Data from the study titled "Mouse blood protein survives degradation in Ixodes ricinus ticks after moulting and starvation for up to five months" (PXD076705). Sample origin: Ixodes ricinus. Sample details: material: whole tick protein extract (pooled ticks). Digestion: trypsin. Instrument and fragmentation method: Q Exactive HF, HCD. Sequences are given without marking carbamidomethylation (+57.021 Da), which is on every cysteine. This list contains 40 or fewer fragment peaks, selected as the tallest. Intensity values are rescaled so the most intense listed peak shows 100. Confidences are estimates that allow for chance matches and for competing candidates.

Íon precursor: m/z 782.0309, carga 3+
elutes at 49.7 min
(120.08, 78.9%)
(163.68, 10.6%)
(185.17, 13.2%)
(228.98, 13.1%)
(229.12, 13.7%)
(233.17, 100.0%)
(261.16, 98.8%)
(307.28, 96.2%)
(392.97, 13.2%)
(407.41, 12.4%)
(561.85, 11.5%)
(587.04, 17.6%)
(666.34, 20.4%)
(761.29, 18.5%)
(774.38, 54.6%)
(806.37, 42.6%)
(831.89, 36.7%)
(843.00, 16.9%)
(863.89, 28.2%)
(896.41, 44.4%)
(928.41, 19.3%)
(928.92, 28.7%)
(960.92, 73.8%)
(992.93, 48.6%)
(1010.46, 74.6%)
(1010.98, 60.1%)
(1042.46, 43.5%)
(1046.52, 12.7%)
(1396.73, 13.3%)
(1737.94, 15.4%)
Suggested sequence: FLVEEDSEAM(ox)QEELREAFR
Confidence in the match: probable, 90%
Other contenders: none close
Formula: C100H154N26O37S
Theoretical neutral mass: 2343.0689 Da
Precursor mass error: +0.8 ppm
Protein match: Putative calmodulin (A0A0K8RNT9)
What each peak is:
y(13)^2: 806.37
y(14)^2: 863.89
y(15)^2: 928.41
y(16)^2: 992.93
y(17)^2: 1042.46
b(2): 261.16
y(13)-64^2: 774.38
y(14)-64^2: 831.89
y(15)-64^2: 896.41
y(17)-64^2: 1010.46
a(2): 233.17
int VE: 229.12
immonium F: 120.08
y(15)^2 M+1: 928.92